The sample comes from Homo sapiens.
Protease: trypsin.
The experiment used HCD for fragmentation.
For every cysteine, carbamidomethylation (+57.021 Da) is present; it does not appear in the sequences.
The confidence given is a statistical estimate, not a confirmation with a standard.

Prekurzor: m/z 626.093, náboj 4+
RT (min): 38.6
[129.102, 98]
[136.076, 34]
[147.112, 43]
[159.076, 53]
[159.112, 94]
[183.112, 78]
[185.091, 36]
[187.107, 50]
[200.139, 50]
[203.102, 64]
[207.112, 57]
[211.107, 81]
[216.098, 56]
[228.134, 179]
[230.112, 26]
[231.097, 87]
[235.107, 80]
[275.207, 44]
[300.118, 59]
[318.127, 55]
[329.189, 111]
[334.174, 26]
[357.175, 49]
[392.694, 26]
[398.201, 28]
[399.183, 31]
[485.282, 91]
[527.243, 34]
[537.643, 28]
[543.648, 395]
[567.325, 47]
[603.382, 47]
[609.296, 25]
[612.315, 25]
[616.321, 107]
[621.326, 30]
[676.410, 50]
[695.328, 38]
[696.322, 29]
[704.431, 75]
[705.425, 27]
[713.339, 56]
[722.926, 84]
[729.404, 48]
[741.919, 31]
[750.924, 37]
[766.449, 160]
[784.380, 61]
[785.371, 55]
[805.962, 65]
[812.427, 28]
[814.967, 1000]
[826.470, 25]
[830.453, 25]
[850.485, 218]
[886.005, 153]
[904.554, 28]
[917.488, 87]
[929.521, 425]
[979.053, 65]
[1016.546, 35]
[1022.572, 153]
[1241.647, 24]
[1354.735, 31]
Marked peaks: 129.10 (y1-H2O) | 147.11 (y1) | 159.08 (int SA) | 159.11 (int SV-CO) | 185.09 (int PS) | 187.11 (int SV) | 200.14 (a2) | 203.10 (int TE-CO) | 211.11 (b2-NH3) | 216.10 (int NT) | 228.13 (b2) | 230.11 (int SAA) | 231.10 (int TE) | 275.21 (y2) | 300.12 (int TES-H2O) | 318.13 (int TES) | 527.24 (b5-H2O) | 543.65 (y15(3+)) | 567.33 (y16(3+)) | 603.38 (y5) | 704.43 (y6) | 713.34 (b7-H2O) | 722.93 (y13(2+)) | 766.45 (y14(2+)) | 784.38 (b8-H2O) | 785.37 (b8-NH3) | 805.96 (y15-H2O(2+)) | 814.97 (y15(2+)) | 850.49 (y16(2+)) | 886.01 (y17(2+)) | 929.52 (y18(2+)) | 979.05 (y19(2+)) | 1022.57 (y20(2+))
Best match: LNTESVSAAPSAARELSLTSQLKK, confident
PTMs: none
Monoisotopic mass: 2500.3497 Da
Intensity explained: 75%
Bond coverage: 13 of 23
Taxon: Homo sapiens